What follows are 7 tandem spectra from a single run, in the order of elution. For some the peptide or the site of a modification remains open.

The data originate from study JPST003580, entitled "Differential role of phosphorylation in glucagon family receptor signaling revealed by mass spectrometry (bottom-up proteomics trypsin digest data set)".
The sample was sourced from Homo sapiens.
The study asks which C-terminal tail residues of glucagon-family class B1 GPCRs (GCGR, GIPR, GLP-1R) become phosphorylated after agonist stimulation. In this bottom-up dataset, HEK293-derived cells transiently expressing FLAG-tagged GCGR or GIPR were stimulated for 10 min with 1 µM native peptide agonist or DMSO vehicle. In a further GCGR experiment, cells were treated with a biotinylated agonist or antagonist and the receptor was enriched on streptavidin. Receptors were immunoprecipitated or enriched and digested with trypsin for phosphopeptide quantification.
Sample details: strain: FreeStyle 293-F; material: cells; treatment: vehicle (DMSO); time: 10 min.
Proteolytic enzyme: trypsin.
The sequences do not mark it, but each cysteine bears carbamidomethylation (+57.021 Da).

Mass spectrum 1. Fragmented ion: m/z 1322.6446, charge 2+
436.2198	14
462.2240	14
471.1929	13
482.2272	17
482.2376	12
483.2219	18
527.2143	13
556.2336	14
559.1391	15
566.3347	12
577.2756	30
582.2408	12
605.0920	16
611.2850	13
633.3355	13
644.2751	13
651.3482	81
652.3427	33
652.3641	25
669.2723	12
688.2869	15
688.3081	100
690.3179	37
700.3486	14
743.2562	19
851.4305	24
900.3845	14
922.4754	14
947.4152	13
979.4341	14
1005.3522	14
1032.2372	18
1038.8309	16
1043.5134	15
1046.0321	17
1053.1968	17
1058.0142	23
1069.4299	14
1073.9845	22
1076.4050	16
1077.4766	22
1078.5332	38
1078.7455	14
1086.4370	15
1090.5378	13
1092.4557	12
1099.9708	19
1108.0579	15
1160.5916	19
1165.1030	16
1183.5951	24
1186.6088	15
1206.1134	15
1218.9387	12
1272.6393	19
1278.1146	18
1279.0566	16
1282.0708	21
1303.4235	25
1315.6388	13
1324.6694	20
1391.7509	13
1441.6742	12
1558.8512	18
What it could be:
1. CGTLGAQPDGEPAALAAAAAAEPPFYK 90%
Explained intensity: 24%
Order not fixed by the main ion series: C1-G5, A6-Q7, P8-D9, G10-E11, P12-A19, A21-E22, P23-K27
Identified fragments:
436.2198	14	none
462.2240	14	none
471.1929	13	none
482.2272	17	none
482.2376	12	none
483.2219	18	none
527.2143	13	none
556.2336	14	none
559.1391	15	none
566.3347	12	none
577.2756	30	none
582.2408	12	none
605.0920	16	none
611.2850	13	none
633.3355	13	none
644.2751	13	none
651.3482	81	y5
652.3427	33	none
652.3641	25	none
669.2723	12	none
688.2869	15	none
688.3081	100	b7
690.3179	37	none
700.3486	14	none
743.2562	19	none
851.4305	24	y7
900.3845	14	b9
922.4754	14	y8
947.4152	13	none
979.4341	14	none
1005.3522	14	none
1032.2372	18	none
1038.8309	16	none
1043.5134	15	none
1046.0321	17	none
1053.1968	17	none
1058.0142	23	none
1069.4299	14	b11-NH3
1073.9845	22	none
1076.4050	16	none
1077.4766	22	none
1078.5332	38	y22^2
1078.7455	14	none
1086.4370	15	b11
1090.5378	13	none
1092.4557	12	none
1099.9708	19	none
1108.0579	15	none
1160.5916	19	none
1165.1030	16	none
1183.5951	24	none
1186.6088	15	none
1206.1134	15	none
1218.9387	12	none
1272.6393	19	none
1278.1146	18	none
1279.0566	16	none
1282.0708	21	none
1303.4235	25	none
1315.6388	13	none
1324.6694	20	none
1391.7509	13	none
1441.6742	12	none
1558.8512	18	none

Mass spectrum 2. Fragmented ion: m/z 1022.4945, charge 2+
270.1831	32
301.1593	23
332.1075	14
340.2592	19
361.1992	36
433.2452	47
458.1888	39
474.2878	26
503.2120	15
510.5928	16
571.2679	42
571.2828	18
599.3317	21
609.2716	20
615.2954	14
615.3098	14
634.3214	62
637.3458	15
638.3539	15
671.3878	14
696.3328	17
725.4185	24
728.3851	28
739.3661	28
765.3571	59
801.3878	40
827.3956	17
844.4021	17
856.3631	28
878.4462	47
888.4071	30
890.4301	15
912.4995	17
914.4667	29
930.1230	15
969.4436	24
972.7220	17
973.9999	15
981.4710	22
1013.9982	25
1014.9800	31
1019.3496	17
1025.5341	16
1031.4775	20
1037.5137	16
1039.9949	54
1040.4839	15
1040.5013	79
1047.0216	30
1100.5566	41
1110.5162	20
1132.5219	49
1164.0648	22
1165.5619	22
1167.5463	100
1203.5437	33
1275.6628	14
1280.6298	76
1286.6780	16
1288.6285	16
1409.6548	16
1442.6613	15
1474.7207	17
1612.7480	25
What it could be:
1. ILLDDTGLAYICQTYER 90%
Explained intensity: 14%
Order not fixed by the main ion series: T6-G7, Q13-R17
Identified fragments:
270.1831	32	none
301.1593	23	none
332.1075	14	none
340.2592	19	b3
361.1992	36	none
433.2452	47	none
458.1888	39	none
474.2878	26	none
503.2120	15	none
510.5928	16	none
571.2679	42	none
571.2828	18	none
599.3317	21	none
609.2716	20	none
615.2954	14	none
615.3098	14	none
634.3214	62	none
637.3458	15	none
638.3539	15	none
671.3878	14	none
696.3328	17	y5
725.4185	24	none
728.3851	28	b7
739.3661	28	none
765.3571	59	none
801.3878	40	none
827.3956	17	none
844.4021	17	none
856.3631	28	y6
878.4462	47	none
888.4071	30	none
890.4301	15	none
912.4995	17	b9
914.4667	29	none
930.1230	15	none
969.4436	24	y7
972.7220	17	none
973.9999	15	none
981.4710	22	none
1013.9982	25	precursor-NH3^2
1014.9800	31	none
1019.3496	17	none
1025.5341	16	none
1031.4775	20	none
1037.5137	16	none
1039.9949	54	none
1040.4839	15	none
1040.5013	79	none
1047.0216	30	none
1100.5566	41	none
1110.5162	20	none
1132.5219	49	y8
1164.0648	22	none
1165.5619	22	none
1167.5463	100	none
1203.5437	33	y9
1275.6628	14	none
1280.6298	76	none
1286.6780	16	none
1288.6285	16	none
1409.6548	16	none
1442.6613	15	none
1474.7207	17	y12
1612.7480	25	none

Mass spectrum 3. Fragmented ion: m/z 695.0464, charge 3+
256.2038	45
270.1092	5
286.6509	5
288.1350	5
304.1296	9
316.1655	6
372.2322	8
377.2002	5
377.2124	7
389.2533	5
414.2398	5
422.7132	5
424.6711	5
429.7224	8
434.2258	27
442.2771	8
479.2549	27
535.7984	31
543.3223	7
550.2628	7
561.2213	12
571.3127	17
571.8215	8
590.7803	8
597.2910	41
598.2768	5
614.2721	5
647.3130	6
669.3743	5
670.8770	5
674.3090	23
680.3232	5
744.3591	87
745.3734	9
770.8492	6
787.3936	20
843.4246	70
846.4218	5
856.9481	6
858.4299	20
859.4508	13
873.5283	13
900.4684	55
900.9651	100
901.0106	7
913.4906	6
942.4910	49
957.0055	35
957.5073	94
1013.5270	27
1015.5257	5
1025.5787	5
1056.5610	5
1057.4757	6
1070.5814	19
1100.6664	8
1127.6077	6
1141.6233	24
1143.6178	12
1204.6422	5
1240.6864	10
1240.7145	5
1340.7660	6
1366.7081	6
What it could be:
1. SRGRVCAIGIAPWGIVENK 90%
Explained intensity: 33%
Order not fixed by the main ion series: S1-A7, P12-K19
Identified fragments:
256.2038	45	none
270.1092	5	none
286.6509	5	none
288.1350	5	none
304.1296	9	none
316.1655	6	none
372.2322	8	none
377.2002	5	none
377.2124	7	none
389.2533	5	none
414.2398	5	none
422.7132	5	none
424.6711	5	none
429.7224	8	none
434.2258	27	none
442.2771	8	none
479.2549	27	b9^2
535.7984	31	b10^2
543.3223	7	none
550.2628	7	none
561.2213	12	none
571.3127	17	b11^2
571.8215	8	none
590.7803	8	none
597.2910	41	none
598.2768	5	none
614.2721	5	none
647.3130	6	none
669.3743	5	none
670.8770	5	none
674.3090	23	none
680.3232	5	none
744.3591	87	none
745.3734	9	none
770.8492	6	none
787.3936	20	b7
843.4246	70	none
846.4218	5	none
856.9481	6	none
858.4299	20	none
859.4508	13	none
873.5283	13	none
900.4684	55	b8
900.9651	100	none
901.0106	7	none
913.4906	6	none
942.4910	49	y8
957.0055	35	none
957.5073	94	b9
1013.5270	27	y9
1015.5257	5	none
1025.5787	5	none
1056.5610	5	none
1057.4757	6	none
1070.5814	19	b10
1100.6664	8	none
1127.6077	6	none
1141.6233	24	b11
1143.6178	12	none
1204.6422	5	none
1240.6864	10	none
1240.7145	5	none
1340.7660	6	none
1366.7081	6	none

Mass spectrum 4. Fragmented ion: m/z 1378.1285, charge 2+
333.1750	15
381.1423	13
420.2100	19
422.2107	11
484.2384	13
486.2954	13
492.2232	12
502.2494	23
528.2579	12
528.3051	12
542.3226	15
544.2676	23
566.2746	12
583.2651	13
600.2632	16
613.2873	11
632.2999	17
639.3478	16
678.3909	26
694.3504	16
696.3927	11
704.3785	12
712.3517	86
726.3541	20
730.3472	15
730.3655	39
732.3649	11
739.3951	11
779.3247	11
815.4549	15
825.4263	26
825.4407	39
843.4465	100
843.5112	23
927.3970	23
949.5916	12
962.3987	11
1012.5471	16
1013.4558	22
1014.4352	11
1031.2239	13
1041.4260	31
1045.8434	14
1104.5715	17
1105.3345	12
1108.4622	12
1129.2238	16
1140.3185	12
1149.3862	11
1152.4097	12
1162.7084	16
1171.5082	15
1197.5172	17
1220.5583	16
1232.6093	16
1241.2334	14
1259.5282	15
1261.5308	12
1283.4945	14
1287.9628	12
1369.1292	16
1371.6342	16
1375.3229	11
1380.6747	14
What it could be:
1. LDSVESVLPYEYTAFDFCQASEGK 90%
Explained intensity: 40%
Order not fixed by the main ion series: L1-S3, V4-E5, S6-V7, P9-E11, Y12-T13, A14-F15, D16-F17, C18-A20, E22-K24
Identified fragments:
333.1750	15	y3
381.1423	13	none
420.2100	19	y4
422.2107	11	none
484.2384	13	none
486.2954	13	none
492.2232	12	none
502.2494	23	none
528.2579	12	none
528.3051	12	none
542.3226	15	none
544.2676	23	b5
566.2746	12	none
583.2651	13	none
600.2632	16	none
613.2873	11	b6-H2O
632.2999	17	none
639.3478	16	none
678.3909	26	none
694.3504	16	none
696.3927	11	none
704.3785	12	none
712.3517	86	b7-H2O
726.3541	20	none
730.3472	15	none
730.3655	39	b7
732.3649	11	none
739.3951	11	none
779.3247	11	y7
815.4549	15	a8
825.4263	26	none
825.4407	39	b8-H2O
843.4465	100	b8
843.5112	23	none
927.3970	23	none
949.5916	12	none
962.3987	11	none
1012.5471	16	none
1013.4558	22	y17^2
1014.4352	11	none
1031.2239	13	none
1041.4260	31	y9
1045.8434	14	none
1104.5715	17	none
1105.3345	12	none
1108.4622	12	none
1129.2238	16	none
1140.3185	12	none
1149.3862	11	none
1152.4097	12	none
1162.7084	16	none
1171.5082	15	none
1197.5172	17	none
1220.5583	16	y21^2
1232.6093	16	b11
1241.2334	14	none
1259.5282	15	y11
1261.5308	12	none
1283.4945	14	none
1287.9628	12	none
1369.1292	16	precursor-H2O^2
1371.6342	16	none
1375.3229	11	none
1380.6747	14	none

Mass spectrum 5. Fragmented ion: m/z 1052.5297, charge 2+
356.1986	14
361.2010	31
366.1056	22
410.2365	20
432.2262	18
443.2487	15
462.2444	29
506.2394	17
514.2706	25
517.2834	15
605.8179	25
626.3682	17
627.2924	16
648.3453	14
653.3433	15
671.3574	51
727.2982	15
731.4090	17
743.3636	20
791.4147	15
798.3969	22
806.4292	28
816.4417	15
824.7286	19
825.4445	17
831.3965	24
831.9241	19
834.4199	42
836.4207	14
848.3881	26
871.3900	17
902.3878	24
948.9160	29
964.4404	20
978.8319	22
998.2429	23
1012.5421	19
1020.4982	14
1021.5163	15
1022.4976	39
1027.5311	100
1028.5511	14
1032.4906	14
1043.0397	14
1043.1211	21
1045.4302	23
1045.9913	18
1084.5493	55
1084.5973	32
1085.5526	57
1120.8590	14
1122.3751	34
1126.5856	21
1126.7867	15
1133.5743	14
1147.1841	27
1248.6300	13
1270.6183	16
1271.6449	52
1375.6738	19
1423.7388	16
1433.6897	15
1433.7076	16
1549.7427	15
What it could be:
1. VTEILDYWGPNSGPLTWR 99%
Explained intensity: 36%
Order not fixed by the main ion series: V1-I4, L5-D6, P10-N11, S12-L15, W17-R18
Identified fragments:
356.1986	14	none
361.2010	31	y2
366.1056	22	none
410.2365	20	none
432.2262	18	none
443.2487	15	b4
462.2444	29	y3
506.2394	17	none
514.2706	25	y9^2
517.2834	15	none
605.8179	25	none
626.3682	17	none
627.2924	16	none
648.3453	14	none
653.3433	15	b6-H2O
671.3574	51	b6
727.2982	15	none
731.4090	17	none
743.3636	20	none
791.4147	15	none
798.3969	22	none
806.4292	28	a7
816.4417	15	y7
824.7286	19	none
825.4445	17	none
831.3965	24	y14^2
831.9241	19	none
834.4199	42	b7
836.4207	14	none
848.3881	26	none
871.3900	17	none
902.3878	24	none
948.9160	29	none
964.4404	20	none
978.8319	22	none
998.2429	23	none
1012.5421	19	none
1020.4982	14	b8
1021.5163	15	none
1022.4976	39	none
1027.5311	100	y9
1028.5511	14	none
1032.4906	14	none
1043.0397	14	none
1043.1211	21	none
1045.4302	23	none
1045.9913	18	none
1084.5493	55	y10
1084.5973	32	none
1085.5526	57	y10 M+1
1120.8590	14	none
1122.3751	34	none
1126.5856	21	none
1126.7867	15	none
1133.5743	14	none
1147.1841	27	none
1248.6300	13	none
1270.6183	16	y11
1271.6449	52	none
1375.6738	19	none
1423.7388	16	none
1433.6897	15	y12
1433.7076	16	none
1549.7427	15	none

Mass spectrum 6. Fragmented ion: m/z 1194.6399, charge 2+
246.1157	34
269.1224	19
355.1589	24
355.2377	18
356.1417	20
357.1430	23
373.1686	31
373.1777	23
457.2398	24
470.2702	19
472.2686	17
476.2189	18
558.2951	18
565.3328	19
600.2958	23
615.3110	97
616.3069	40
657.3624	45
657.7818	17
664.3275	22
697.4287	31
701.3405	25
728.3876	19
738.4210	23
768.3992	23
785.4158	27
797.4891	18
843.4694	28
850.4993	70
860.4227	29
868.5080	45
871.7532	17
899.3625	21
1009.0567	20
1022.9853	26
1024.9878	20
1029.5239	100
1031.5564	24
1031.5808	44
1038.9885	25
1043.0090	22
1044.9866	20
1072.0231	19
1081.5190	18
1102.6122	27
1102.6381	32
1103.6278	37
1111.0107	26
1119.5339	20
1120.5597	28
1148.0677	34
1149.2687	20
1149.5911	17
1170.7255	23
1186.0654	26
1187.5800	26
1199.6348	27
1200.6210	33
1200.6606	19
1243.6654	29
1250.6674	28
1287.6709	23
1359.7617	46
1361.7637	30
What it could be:
1. QIVEILTAYASAVGIGTTQVQPE 90%
Explained intensity: 33%
Order not fixed by the main ion series: Q1-E4, I5-T7, A12-V13, G14-T17, Q19-V20, Q21-E23
Identified fragments:
246.1157	34	none
269.1224	19	none
355.1589	24	y3-H2O
355.2377	18	none
356.1417	20	y3-NH3
357.1430	23	none
373.1686	31	y3
373.1777	23	none
457.2398	24	internal TQVQ
470.2702	19	b4
472.2686	17	none
476.2189	18	none
558.2951	18	none
565.3328	19	b5-H2O
600.2958	23	y5
615.3110	97	none
616.3069	40	none
657.3624	45	none
657.7818	17	none
664.3275	22	none
697.4287	31	none
701.3405	25	y6
728.3876	19	none
738.4210	23	none
768.3992	23	none
785.4158	27	none
797.4891	18	b7
843.4694	28	none
850.4993	70	b8-H2O
860.4227	29	none
868.5080	45	b8
871.7532	17	none
899.3625	21	none
1009.0567	20	none
1022.9853	26	none
1024.9878	20	none
1029.5239	100	y10
1031.5564	24	none
1031.5808	44	b9
1038.9885	25	none
1043.0090	22	none
1044.9866	20	none
1072.0231	19	none
1081.5190	18	none
1102.6122	27	b10
1102.6381	32	none
1103.6278	37	none
1111.0107	26	none
1119.5339	20	none
1120.5597	28	none
1148.0677	34	none
1149.2687	20	none
1149.5911	17	none
1170.7255	23	none
1186.0654	26	none
1187.5800	26	none
1199.6348	27	y12
1200.6210	33	none
1200.6606	19	none
1243.6654	29	b12-NH3
1250.6674	28	none
1287.6709	23	none
1359.7617	46	b13
1361.7637	30	none

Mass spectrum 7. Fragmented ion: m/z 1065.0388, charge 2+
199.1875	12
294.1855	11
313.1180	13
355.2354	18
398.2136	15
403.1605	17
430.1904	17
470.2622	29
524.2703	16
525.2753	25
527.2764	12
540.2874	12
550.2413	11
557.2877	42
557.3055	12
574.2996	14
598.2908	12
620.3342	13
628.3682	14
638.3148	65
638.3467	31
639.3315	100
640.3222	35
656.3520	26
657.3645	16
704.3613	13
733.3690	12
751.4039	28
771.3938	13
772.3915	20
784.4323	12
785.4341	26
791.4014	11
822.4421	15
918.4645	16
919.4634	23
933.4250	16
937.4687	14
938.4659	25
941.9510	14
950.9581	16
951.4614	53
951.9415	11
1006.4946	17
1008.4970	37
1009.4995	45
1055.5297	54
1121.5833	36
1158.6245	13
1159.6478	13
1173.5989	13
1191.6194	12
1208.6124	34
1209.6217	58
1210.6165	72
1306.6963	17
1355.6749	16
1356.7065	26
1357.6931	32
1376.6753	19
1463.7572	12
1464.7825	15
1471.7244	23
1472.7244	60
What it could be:
1. HKGHPQDPLLSQFSAMAHK 60%
Identified fragments:
199.1875	12	none
294.1855	11	none
313.1180	13	none
355.2354	18	none
398.2136	15	none
403.1605	17	none
430.1904	17	none
470.2622	29	none
524.2703	16	none
525.2753	25	none
527.2764	12	none
540.2874	12	none
550.2413	11	none
557.2877	42	y5
557.3055	12	b5
574.2996	14	none
598.2908	12	none
620.3342	13	none
628.3682	14	none
638.3148	65	none
638.3467	31	none
639.3315	100	none
640.3222	35	none
656.3520	26	y12-H2O^2
657.3645	16	none
704.3613	13	none
733.3690	12	none
751.4039	28	none
771.3938	13	none
772.3915	20	none
784.4323	12	none
785.4341	26	none
791.4014	11	y7
822.4421	15	b15^2
918.4645	16	none
919.4634	23	y8
933.4250	16	none
937.4687	14	none
938.4659	25	none
941.9510	14	none
950.9581	16	none
951.4614	53	none
951.9415	11	none
1006.4946	17	y9
1008.4970	37	none
1009.4995	45	none
1055.5297	54	none
1121.5833	36	none
1158.6245	13	none
1159.6478	13	none
1173.5989	13	none
1191.6194	12	none
1208.6124	34	none
1209.6217	58	none
1210.6165	72	none
1306.6963	17	none
1355.6749	16	none
1356.7065	26	none
1357.6931	32	none
1376.6753	19	none
1463.7572	12	none
1464.7825	15	none
1471.7244	23	none
1472.7244	60	none